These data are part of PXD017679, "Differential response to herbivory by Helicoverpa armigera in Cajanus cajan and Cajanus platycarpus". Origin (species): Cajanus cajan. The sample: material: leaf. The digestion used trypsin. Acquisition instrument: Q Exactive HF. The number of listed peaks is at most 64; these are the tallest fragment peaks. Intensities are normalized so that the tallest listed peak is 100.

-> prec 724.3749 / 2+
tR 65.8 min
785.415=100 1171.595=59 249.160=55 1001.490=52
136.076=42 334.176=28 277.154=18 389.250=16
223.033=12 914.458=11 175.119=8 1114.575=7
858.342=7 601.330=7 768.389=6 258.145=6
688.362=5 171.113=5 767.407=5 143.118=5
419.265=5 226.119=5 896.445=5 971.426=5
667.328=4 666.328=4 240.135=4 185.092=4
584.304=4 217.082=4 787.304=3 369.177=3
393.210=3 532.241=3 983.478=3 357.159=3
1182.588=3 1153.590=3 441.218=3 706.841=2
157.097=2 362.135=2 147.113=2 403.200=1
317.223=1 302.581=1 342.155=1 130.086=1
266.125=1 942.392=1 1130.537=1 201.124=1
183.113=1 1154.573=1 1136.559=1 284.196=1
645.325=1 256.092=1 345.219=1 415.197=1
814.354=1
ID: YIGLSEPSPDTIR
Probability correct: 99%
Mods: none | Calculated mass: 1446.7355 Da | Error: -0.1 ppm | Protein: Auxin-induced protein PCNT115 family (KK1_011054, A0A151TXN4) | Location: 99-111 | Taxon: Cajanus cajan | Measured neutral mass: 1446.735 Da | Stretches of unproven order: Y1-I2, P9-D10, T11-I12
Peak labels:
136.076  imm. Y
143.118  internal-IG-CO
157.097  internal-PS-CO
171.113  internal-IG
175.119  y1
183.113  internal-LS-H2O
185.092  internal-PS
201.124  internal-LS
217.082  internal-SE
240.135  internal-GLS-H2O
249.160  a2
258.145  internal-GLS
277.154  b2
284.196  internal-IGL
334.176  b3
389.250  y3
393.210  y7++
584.304  y5-NH3
601.330  y5
645.325  b6-H2O
688.362  y6
767.407  y7-H2O
768.389  y7-NH3
785.415  y7
896.445  y8-H2O
914.458  y8
983.478  y9-H2O
1001.490  y9
1114.575  y10
1153.590  y11-H2O
1154.573  y11-NH3
1171.595  y11
Probably mixed in: FGHNEIDEPSFTQPQMYK [z=3] - y1 147.113, b3 342.155, y3 441.218, y5 666.328, b8 942.392